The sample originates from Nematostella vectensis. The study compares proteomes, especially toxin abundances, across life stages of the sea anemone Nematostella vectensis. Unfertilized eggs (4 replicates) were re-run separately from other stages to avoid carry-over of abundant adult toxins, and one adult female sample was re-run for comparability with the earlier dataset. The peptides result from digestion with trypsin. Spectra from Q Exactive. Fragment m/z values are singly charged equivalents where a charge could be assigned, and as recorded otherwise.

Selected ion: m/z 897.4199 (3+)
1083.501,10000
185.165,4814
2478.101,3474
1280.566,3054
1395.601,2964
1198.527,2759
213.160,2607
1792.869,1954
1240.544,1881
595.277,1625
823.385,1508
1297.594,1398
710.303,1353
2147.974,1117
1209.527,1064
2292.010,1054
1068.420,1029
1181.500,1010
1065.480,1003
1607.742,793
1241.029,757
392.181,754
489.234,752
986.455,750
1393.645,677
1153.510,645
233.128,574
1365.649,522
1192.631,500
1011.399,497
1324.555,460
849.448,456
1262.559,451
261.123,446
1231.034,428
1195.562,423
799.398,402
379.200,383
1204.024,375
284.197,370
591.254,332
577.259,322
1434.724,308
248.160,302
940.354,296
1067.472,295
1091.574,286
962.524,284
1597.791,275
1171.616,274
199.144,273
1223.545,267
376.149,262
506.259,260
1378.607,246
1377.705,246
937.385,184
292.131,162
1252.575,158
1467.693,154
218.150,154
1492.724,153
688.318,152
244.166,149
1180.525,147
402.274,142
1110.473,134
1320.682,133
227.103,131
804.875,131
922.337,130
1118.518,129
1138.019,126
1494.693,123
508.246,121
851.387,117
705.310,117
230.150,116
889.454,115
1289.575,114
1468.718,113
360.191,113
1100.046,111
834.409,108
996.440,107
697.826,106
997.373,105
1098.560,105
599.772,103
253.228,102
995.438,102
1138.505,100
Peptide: LVADGSPH[Carbamidomethyl]C[Carbamidomethyl]GTAGIVDPYLDSEMTK 70%
Precursor neutral mass: 2689.238 Da
Peak assignments: 248.160 [y2]; 379.200 [y3]; 508.246 [y4]; 595.277 [y5]; 710.303 [y6]; 823.385 [y7]; 986.455 [y8]; 1083.501 [y9]; 1198.527 [y10]; 599.772 [y10++]; 1297.594 [y11]; 1467.693 [y13]; 2147.974 [y19]; 2292.010 [y21]; 1204.024 [y22++]; 2478.101 [y23]; 213.160 [b2]; 284.197 [b3]; 834.409 [b8]; 1223.545 [b12]; 1280.566 [b13]; 1393.645 [b14]; 1492.724 [b15]; 1607.742 [b16]; 230.150 [y2-H2O]; 577.259 [y5-H2O]; 1065.480 [y9-H2O]; 1180.525 [y10-H2O]; 1181.500 [y10-NH3]; 591.254 [y10-NH3++]; 1231.034 [y23-NH3++]; 1262.559 [b13-H2O]; 688.318 [b14-H2O++]; 185.165 [a2]; 1252.575 [a13]; 1365.649 [a14]; 233.128 [internal PY-CO]; 261.123 [internal PY]; 376.149 [internal DPY]; 392.181 [internal YLD]; 489.234 [internal DPYL]; 705.310 [internal PYLDSE]